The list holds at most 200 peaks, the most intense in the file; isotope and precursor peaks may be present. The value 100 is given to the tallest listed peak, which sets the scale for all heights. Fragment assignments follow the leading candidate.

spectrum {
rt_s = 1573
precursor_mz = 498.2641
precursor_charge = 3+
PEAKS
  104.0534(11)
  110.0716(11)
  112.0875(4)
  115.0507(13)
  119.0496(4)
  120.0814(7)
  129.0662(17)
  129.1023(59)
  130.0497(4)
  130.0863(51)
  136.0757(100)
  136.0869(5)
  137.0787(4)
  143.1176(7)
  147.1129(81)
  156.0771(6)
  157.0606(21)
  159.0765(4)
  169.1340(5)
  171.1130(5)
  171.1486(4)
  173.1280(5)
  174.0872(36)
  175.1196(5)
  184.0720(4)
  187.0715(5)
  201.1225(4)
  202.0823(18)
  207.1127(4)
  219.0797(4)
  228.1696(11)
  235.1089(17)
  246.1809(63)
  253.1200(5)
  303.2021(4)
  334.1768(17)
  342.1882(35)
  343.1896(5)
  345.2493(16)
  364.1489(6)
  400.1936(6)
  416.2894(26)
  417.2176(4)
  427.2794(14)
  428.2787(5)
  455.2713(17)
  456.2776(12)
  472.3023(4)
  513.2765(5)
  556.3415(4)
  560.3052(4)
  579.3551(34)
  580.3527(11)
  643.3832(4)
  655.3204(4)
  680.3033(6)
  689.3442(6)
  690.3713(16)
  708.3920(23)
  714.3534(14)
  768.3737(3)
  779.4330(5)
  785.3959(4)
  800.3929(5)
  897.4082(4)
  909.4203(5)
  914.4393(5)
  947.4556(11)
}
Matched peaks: 112.0875 immonium R-NH3, 129.1023 y1-H2O+, 130.0863 y1-NH3+, 136.0757 immonium Y, 137.0787 immonium Y iso1, 143.1176 internal-AV-CO, 147.1129 y1+, 159.0765 internal-DA-CO, 171.1130 internal-AV, 173.1280 y3++, 174.0872 a2+, 184.0720 b2-H2O+, 187.0715 internal-DA, 201.1225 internal-SI, 202.0823 b2+, 207.1127 internal-YA-CO, 228.1696 y2-H2O+, 235.1089 internal-YA, 246.1809 y2+, 334.1768 internal-YAV, 345.2493 y3+, 364.1489 internal-AEY, 400.1936 internal-RQD, 416.2894 y4+, 513.2765 internal-IRQD, 579.3551 y5+, 690.3713 y6-H2O+, 708.3920 y6+, 714.3534 b6+, 768.3737 b7-NH3+, 779.4330 y7+, 785.3959 b7+, 897.4082 b8-NH3+, 914.4393 b8+
Call: NSIRQDAEYAVVK
Est. probability: 0.99
Competing matches: n/a
Bond coverage: 8 of 12 | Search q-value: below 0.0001 | Order not shown by the fragments: N1-S2, I3-D6
Likely also present: RGQIQSMEDAAGVK, charge 3, m/z 497.25; its peaks: 303.2021 y3+, 342.1882 b3+, 455.2713 b4+, 560.3052 y6+, 689.3442 y7+

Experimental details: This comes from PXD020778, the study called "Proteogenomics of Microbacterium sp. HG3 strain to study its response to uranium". The sample was prepared from Microbacterium sp. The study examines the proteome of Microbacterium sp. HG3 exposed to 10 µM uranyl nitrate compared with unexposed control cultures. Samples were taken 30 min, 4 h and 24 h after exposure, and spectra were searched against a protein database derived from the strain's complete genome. Conditions of this sample: strain: HG3. The digest was prepared with trypsin. Instrument for these spectra: Q Exactive HF.